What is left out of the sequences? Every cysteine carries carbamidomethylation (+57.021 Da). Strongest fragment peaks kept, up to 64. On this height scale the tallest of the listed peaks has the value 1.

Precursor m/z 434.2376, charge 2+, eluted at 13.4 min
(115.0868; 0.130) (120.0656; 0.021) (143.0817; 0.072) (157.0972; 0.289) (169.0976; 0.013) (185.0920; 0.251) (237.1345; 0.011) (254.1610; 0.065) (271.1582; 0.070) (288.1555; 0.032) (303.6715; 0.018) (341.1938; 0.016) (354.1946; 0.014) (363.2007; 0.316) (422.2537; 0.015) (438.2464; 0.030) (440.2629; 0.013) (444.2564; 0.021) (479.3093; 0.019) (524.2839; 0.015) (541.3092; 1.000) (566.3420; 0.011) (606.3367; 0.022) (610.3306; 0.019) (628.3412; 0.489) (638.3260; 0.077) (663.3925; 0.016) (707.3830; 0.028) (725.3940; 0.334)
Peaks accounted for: 120.0656 = y(1) +T; 288.1555 = y(3) +PA; 444.2564 = y(4) +R; 541.3092 = y(5) +P; 271.1582 = y(5)^2; 628.3412 = y(6) +S; 725.3940 = y(7) +P; 363.2007 = y(7)^2; 143.0817 = b(2) +AA; 524.2839 = y(5)-NH3; 610.3306 = y(6)-H2O; 707.3830 = y(7)-H2O; 354.1946 = y(7)-H2O^2; 115.0868 = a(2); 157.0972 = PS-CO internal; 169.0976 = AP internal; 185.0920 = PS internal; 254.1610 = PR internal; 341.1938 = SPR internal; 422.2537 = PRPA internal; 438.2464 = PSPR internal; 606.3367 = PSPRPA internal
Candidates, best first:
1. AAPSPRPAT, probability 99%
Modifications: none
Monoisotopic mass: 866.4610 Da
Error: -0.4 ppm
Explained intensity: 95%
Bonds covered: 6 of 8
Order not fixed by the main ion series: P7-A8

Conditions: Experimental condition: run type: standard. The fragmentation method was HCD. No biological sample was used; the peptides were synthesised.